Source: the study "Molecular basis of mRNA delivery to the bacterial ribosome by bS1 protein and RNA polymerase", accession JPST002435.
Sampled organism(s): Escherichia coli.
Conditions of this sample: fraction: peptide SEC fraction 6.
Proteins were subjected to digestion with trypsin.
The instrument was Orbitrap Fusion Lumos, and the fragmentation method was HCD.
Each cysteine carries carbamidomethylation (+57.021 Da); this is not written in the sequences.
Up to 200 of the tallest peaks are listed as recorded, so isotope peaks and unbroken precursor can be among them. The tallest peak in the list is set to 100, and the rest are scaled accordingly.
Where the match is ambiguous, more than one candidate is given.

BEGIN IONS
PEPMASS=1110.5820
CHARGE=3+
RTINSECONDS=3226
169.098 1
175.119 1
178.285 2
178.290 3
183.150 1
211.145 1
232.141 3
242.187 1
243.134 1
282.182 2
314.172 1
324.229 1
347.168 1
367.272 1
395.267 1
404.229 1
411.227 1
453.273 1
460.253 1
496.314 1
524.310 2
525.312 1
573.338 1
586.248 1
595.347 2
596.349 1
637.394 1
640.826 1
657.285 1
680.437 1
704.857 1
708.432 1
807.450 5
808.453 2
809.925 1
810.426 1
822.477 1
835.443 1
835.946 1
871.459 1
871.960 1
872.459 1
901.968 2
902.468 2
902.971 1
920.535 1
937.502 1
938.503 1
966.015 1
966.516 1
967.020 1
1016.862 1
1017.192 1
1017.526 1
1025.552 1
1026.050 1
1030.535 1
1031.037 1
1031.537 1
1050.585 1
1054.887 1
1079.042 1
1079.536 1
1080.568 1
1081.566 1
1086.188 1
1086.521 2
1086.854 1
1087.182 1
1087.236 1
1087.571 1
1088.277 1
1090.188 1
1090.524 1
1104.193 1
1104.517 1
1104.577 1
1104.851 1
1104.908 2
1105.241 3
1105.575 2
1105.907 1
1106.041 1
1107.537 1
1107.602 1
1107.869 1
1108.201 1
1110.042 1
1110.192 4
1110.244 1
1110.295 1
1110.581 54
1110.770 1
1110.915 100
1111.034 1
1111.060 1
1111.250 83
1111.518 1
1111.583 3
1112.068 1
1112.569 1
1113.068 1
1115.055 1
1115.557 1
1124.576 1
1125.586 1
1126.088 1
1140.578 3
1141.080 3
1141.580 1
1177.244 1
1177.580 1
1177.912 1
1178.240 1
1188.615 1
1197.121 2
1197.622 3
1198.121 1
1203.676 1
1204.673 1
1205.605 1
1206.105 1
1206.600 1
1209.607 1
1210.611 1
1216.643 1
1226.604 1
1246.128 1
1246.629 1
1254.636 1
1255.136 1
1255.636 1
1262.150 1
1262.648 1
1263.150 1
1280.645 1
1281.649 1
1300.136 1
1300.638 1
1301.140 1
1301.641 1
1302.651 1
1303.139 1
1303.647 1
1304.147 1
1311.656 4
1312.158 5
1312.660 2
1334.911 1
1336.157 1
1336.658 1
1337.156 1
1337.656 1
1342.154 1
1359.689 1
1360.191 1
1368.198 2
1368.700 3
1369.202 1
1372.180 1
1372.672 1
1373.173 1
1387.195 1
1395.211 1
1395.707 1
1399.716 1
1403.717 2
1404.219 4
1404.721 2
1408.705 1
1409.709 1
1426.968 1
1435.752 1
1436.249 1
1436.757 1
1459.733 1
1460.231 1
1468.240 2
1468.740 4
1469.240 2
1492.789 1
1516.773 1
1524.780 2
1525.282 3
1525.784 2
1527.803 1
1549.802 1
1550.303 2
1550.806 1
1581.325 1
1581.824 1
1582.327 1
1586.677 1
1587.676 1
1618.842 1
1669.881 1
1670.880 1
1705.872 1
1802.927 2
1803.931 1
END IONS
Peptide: APILEALNDLGYEKPSPIQAECIPHLLN(+0.98)GR - confident, 99%
Elemental formula: C148H237N39O46S | Calculated monoisotopic mass: 3328.7126 Da | Precursor mass error: +3.5 ppm | Share of listed intensity explained: 88% | Cleavages seen: 26 of 29 | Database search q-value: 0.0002 | Source protein: ATP-dependent RNA helicase DeaD (deaD, Q8XA87) | Protein positions: 15-44 | Protein's organism: Escherichia coli
Assignments: b2 169.10; y1 175.12; internal PI-CO 183.15; internal PI 211.15; y2 232.14; internal LE 243.13; b3 282.18; internal LEA 314.17; internal PIL 324.23; y3 347.17; a4 367.27; b4 395.27; y7^2 404.23; internal PILE 453.27; y4 460.25; a5 496.31; b5 524.31; b5 isotope 525.31; y5 573.34; b6 595.35; b6 isotope 596.35; internal PILEAL 637.39; y11^2 640.83; a7 680.44; y12^2 704.86; b7 708.43; y7 807.45; y7 isotope 808.45; y14^2 809.93; y14^2 isotope 810.43; b8 822.48; y16^2 901.97; y16^2 isotope 902.47; y16^2 2nd isotope 902.97; y8 920.54; b9 937.50; b9 isotope 938.50; y17^2 966.02; y17^2 isotope 966.52; y17^2 2nd isotope 967.02; y27^3 1016.86; y27^3 isotope 1017.19; y27^3 2nd isotope 1017.53; b19^2 1025.55; b19^2 isotope 1026.05; y18^2 1030.54; y18^2 isotope 1031.04; y18^2 2nd isotope 1031.54; b10 1050.59; y9 1080.57; y9 isotope 1081.57; precursor-H2O^3 1104.58; precursor-H2O^3 isotope 1104.91; precursor-H2O^3 2nd isotope 1105.24; precursor-H2O^3 3rd isotope 1105.58; b11 1107.60; precursor^3 1110.58; precursor^3 isotope 1110.92; precursor^3 2nd isotope 1111.25; precursor^3 3rd isotope 1111.58; b21^2 1125.59; b21^2 isotope 1126.09; y20^2 1140.58; y20^2 isotope 1141.08; y20^2 2nd isotope 1141.58; y21-NH3^2 1188.62; y21^2 1197.12; y21^2 isotope 1197.62; y21^2 2nd isotope 1198.12; b22^2 1205.61; b22^2 isotope 1206.11; b22^2 2nd isotope 1206.60; y10 1209.61; y10 isotope 1210.61; y22-NH3^2 1246.13; y22-NH3^2 isotope 1246.63; y22^2 1254.64; y22^2 isotope 1255.14; y22^2 2nd isotope 1255.64; b23^2 1262.15; b23^2 isotope 1262.65; b23^2 2nd isotope 1263.15; y11 1280.65; y11 isotope 1281.65; y23^2 1311.66; y23^2 isotope 1312.16; y23^2 2nd isotope 1312.66; y24-NH3^2 1359.69; y24-NH3^2 isotope 1360.19; y24^2 1368.20; y24^2 isotope 1368.70; y24^2 2nd isotope 1369.20; y25-NH3^2 1395.21; y25-NH3^2 isotope 1395.71; b13 1399.72; y25^2 1403.72; y25^2 isotope 1404.22; y25^2 2nd isotope 1404.72; y12 1408.71; y12 isotope 1409.71; b26^2 1435.75; b26^2 isotope 1436.25; b26^2 2nd isotope 1436.76; y26-NH3^2 1459.73; y26-NH3^2 isotope 1460.23; y26^2 1468.24; y26^2 isotope 1468.74; y26^2 2nd isotope 1469.24; y27^2 1524.78; y27^2 isotope 1525.28; y27^2 2nd isotope 1525.78; b14 1527.80; b28^2 1549.80; b28^2 isotope 1550.30; b28^2 2nd isotope 1550.81; y28^2 1581.33; y28^2 isotope 1581.82; y28^2 2nd isotope 1582.33; y14 1618.84; y15 1705.87; y16 1802.93; y16 isotope 1803.93